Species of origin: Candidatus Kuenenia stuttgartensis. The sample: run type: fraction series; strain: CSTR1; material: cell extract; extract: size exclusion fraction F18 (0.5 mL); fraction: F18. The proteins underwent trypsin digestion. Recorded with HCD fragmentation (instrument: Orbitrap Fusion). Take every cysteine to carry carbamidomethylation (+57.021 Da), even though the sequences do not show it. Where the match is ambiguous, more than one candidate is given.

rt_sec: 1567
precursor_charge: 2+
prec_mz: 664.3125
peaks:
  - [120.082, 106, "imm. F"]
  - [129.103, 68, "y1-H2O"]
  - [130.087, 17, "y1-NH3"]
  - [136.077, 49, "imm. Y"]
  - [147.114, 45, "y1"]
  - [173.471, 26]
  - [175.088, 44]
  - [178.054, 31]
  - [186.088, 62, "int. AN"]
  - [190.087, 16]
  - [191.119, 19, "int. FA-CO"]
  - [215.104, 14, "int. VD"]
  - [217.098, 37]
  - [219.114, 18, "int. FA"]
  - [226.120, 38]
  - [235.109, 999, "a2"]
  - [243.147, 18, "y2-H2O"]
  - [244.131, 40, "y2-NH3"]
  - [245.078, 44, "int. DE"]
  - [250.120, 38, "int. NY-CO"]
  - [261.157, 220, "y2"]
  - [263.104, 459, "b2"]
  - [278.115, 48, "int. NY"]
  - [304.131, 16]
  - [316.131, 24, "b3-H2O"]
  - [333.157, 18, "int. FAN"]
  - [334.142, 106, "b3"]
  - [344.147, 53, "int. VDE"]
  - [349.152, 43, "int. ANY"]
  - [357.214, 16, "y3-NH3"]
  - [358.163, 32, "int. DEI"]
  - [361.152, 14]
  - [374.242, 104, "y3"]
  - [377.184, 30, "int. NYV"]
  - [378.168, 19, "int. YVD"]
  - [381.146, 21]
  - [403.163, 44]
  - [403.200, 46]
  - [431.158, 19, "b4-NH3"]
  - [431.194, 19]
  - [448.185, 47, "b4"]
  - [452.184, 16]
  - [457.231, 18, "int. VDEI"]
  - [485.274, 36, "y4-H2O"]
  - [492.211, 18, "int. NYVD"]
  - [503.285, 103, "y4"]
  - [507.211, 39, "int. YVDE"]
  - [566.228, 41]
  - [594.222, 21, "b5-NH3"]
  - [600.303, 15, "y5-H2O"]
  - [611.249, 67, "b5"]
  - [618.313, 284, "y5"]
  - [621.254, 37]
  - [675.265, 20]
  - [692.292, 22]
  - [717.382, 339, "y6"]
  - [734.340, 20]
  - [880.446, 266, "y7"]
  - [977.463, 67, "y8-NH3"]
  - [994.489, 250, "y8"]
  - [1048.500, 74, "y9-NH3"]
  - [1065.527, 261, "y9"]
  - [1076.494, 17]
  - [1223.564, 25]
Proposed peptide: DFANYVDEINK, probability 99%
PTMs: none | Molecular formula: C59H86N14O21 | Explained intensity: 89% | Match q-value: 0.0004 | Residues the ladder does not order: D1-F2